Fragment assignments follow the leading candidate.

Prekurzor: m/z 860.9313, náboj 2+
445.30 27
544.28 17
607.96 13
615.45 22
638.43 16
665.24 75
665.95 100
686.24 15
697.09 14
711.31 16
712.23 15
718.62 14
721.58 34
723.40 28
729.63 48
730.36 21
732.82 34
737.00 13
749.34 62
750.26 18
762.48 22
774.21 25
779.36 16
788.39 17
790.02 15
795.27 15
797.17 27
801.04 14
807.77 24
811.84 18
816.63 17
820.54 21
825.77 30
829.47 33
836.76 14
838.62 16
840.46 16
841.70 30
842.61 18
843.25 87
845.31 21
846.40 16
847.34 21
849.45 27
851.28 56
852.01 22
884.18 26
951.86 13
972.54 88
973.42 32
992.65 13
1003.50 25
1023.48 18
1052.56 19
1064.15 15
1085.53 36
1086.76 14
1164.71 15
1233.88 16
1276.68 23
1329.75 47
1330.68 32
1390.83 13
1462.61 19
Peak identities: 445.30 y4; 544.28 y5; 615.45 y6; 729.63 y7; 972.54 y9; 1085.53 y10; 1329.75 y12; 665.24 y12^2; 749.34 b6; 1276.68 b11; 840.46 y8-H2O; 845.31 b7-H2O; 852.01 parent-H2O^2; 750.26 b6 13C; 973.42 y9 13C; 1330.68 y12 13C
Candidates, best first:
1. FDEPFINENAVNALK [0.99]
Modifications: none; Molecular formula: C78H117N19O25; Theoretical neutral mass: 1719.8468 Da; Precursor mass error: +0.7 ppm; Bonds covered: 7 of 14; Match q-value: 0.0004; Source protein: Tetratricopeptide repeat protein (KP509_01G049500, A0A8T2VL00); Location: 106-120

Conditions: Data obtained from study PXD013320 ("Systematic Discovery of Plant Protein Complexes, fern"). The sample comes from Ceratopteris richardii. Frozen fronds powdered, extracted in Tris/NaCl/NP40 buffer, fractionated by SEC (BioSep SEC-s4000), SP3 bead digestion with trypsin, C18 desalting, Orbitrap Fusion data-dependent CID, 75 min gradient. Conditions of this sample: run type: fraction series; material: frond extract; extract: native extract, size exclusion chromatography. The protease here was trypsin. The mass spectrometer used for acquisition was Orbitrap Fusion. Fragments were measured at unit resolution, so match them within 0.5 m/z.